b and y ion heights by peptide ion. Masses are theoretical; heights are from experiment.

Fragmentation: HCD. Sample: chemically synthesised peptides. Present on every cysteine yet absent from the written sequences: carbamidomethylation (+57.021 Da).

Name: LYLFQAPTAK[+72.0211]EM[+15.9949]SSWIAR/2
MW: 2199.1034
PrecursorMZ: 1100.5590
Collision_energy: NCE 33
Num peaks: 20
175.119 171 y1
246.156 115 y2
277.155 999 b2
359.240 69 y3
390.239 371 b3
545.319 72 y4
632.352 62 y5
719.383 168 y6
732.861 107 y12²⁺
736.403 39 b6
768.380 46 y13²⁺
866.419 55 y7
921.443 56 b15²⁺
995.461 127 y8
1195.578 107 y9
1266.615 76 y10
1367.662 65 y11
1464.715 605 y12
1535.752 239 y13
1663.811 53 y14

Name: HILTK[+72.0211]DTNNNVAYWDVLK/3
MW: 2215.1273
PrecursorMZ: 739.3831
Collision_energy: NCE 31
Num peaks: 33
147.113 342 y1
251.150 571 b2
260.197 213 y2
359.265 132 y3
364.234 171 b3
390.716 81 b6²⁺
441.240 149 b7²⁺
465.282 124 b4
474.292 129 y4
554.295 67 y9²⁺
555.283 219 b9²⁺
611.317 65 y10²⁺
612.304 211 b10²⁺
660.372 403 y5
661.839 198 b11²⁺
665.398 170 b5
697.357 33 b12²⁺
776.376 18 y13²⁺
778.889 19 b13²⁺
780.425 195 b6
823.435 493 y6
881.473 101 b7
894.472 999 y7
926.957 14 y15²⁺
983.499 7 y16²⁺
993.540 167 y8
995.516 181 b8
1107.583 117 y9
1109.559 83 b9
1221.626 82 y10
1223.601 115 b10
1322.670 17 b11
1556.770 7 b13

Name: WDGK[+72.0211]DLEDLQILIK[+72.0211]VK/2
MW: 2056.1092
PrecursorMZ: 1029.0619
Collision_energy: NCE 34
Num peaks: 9
147.113 470 y1
246.181 372 y2
446.297 493 y3
559.381 167 y4
672.465 227 y5
1385.658 999 b11
1498.742 308 b12
1611.826 882 b13
1811.943 174 b14

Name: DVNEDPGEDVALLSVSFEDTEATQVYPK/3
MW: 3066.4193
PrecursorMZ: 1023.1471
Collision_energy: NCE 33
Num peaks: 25
147.113 306 y1
215.103 300 b2
244.166 999 y2
329.146 188 b3
407.229 714 y3
458.188 137 b4
506.297 120 y4
573.215 173 b5
634.356 100 y5
735.404 160 y6
806.441 192 y7
856.332 204 b8
935.483 130 y8
971.359 87 b9
999.507 45 y18²⁺
1036.531 136 y9
1070.427 133 b10
1141.464 267 b11
1151.558 197 y10
1254.548 110 b12
1280.600 211 y11
1367.633 91 b13
1427.669 104 y12
1514.701 225 y13
1700.801 56 y15